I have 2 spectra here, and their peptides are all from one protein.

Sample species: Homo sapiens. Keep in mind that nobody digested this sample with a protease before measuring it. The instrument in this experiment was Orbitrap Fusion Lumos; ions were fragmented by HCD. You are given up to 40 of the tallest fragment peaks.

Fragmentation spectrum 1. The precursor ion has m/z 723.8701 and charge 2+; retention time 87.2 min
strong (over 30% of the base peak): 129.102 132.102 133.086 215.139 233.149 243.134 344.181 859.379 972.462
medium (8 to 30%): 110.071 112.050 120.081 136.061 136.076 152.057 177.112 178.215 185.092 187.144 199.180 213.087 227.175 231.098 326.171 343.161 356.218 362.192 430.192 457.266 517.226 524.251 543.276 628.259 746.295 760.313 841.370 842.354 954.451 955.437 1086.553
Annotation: y1 (132.102) | y2 (233.149) | y3 (362.192) | b3 (343.161) | b4 (430.192) | b5 (517.226) | b7 (746.295) | b8 (859.379) | b9 (972.462) | y2-H2O (215.139) | y3-H2O (344.181) | y4-H2O (457.266) | b8-H2O (841.370) | b8-NH3 (842.354) | b9-H2O (954.451) | b9-NH3 (955.437) | int II-CO (199.180) | int ET-H2O (213.087) | int II (227.175) | int ET (231.098) | int IE (243.134) | int IIE (356.218)
Best hit: VDQSSDNIIIETL - almost certain

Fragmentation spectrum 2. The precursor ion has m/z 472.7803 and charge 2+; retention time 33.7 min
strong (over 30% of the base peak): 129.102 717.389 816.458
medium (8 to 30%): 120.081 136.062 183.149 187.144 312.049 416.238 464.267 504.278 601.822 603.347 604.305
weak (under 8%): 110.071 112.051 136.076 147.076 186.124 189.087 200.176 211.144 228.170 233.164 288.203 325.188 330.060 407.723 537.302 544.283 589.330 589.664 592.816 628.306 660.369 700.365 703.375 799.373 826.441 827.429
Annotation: y2 (288.203) | y4 (504.278) | y5 (603.347) | y6 (717.389) | y7 (816.458) | b2 (228.170) | y6-NH3 (700.365) | b2-NH3 (211.144) | b3-NH3 (325.188) | a2 (200.176) | parent-NH3²⁺ (464.267)
Best hit: KVNVSERL - almost certain

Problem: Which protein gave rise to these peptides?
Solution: Amine oxidase [flavin-containing] A (MAOA, P21397).

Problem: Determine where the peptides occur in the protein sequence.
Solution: KVNVSERL (90-97), VDQSSDNIIIETL (247-259).

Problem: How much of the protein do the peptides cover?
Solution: The sequence coverage is 21 of 527 residues, equal to 4%.